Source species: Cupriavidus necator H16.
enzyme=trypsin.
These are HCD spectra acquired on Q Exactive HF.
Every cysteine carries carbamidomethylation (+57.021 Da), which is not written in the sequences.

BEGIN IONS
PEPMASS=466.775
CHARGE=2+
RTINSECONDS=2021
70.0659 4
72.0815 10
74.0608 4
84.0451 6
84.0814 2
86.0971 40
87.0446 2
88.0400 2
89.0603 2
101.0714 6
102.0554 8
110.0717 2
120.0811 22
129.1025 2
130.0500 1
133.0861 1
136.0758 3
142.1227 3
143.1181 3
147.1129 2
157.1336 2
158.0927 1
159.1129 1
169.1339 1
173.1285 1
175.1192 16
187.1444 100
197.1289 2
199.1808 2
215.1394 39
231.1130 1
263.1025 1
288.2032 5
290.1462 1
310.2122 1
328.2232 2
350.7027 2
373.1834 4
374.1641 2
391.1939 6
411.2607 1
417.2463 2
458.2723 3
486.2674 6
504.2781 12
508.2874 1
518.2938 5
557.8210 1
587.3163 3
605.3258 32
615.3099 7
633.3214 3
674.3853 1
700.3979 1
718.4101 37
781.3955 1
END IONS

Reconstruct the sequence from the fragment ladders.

Neutral mass 931.535 Da (precursor m/z 466.775, 2+).

y series, reading in from the C-terminus, initial value water plus a proton (19.018):
y1 175.1192: +156.1014 = R
y2 290.1462: +115.0270 = D
y3 391.1939: +101.0477 = T
y4 504.2781: +113.0842 = L/I
y5 605.3258: +101.0477 = T
y6 718.4101: +113.0843 = L/I
Difference between MH+ and the last y ion: 214.13 = a gap (could be L/I + T, in either order)

b series, read from the N-terminus, starting from a proton (1.007):
b2 215.1394: +214.1321 = a gap (could be L/I + T, in either order)
b3 328.2232: +113.0838 = L/I

So far the sequence reads [214.1321]LTLTDR, with masses in place of the unread parts. Leu and Ile weigh the same, so both are written L.

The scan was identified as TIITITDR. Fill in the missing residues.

- TI: calculated 214.132, observed 214.1321
The peptide's calculated mass is 931.534 Da.

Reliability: firm, 99%
Ion assignments: 74.0608 a1, 86.0971 imm L/I, 88.0400 imm D, 158.0927 y1-NH3, 175.1192 y1, 187.1444 a2, 197.1289 b2-H2O, 215.1394 b2, 290.1462 y2, 310.2122 b3-H2O, 328.2232 b3, 350.7027 y6-H2O++, 373.1834 y3-H2O, 374.1641 y3-NH3, 391.1939 y3, 411.2607 b4-H2O, 486.2674 y4-H2O, 504.2781 y4, 587.3163 y5-H2O, 605.3258 y5, 700.3979 y6-H2O, 718.4101 y6